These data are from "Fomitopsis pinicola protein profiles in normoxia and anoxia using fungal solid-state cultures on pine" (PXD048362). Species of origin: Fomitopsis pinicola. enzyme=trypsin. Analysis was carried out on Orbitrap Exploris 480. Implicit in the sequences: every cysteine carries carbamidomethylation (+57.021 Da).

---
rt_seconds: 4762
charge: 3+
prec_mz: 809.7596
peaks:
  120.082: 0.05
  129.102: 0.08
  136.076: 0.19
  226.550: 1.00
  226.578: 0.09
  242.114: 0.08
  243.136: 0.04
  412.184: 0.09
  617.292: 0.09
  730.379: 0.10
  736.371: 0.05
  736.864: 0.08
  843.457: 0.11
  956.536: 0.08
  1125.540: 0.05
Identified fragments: 120.082 is imm. F | 242.114 is b2 | 412.184 is b4-18 | 617.292 is y5 | 730.379 is y6 | 736.371 is b13^2 | 843.457 is y7 | 956.536 is y8 | 1125.540 is b10
Putative IDs:
#1 [+42.0106]-AQTSPDQKVQFQALLLANEQR	90%
Elemental formula: C105H171N31O35
Calculated mass: 2426.2554 Da
Precursor mass error: +0.7 ppm
Share of listed intensity explained: 32%
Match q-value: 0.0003
Protein match: Signal recognition particle subunit SRP68 (FOMPIDRAFT_1051844, S8FI71)
Neutral mass: 2426.257 Da
Residues whose order the peaks leave open: A1-Q2, T3-Q10, F11-A13, A17-R21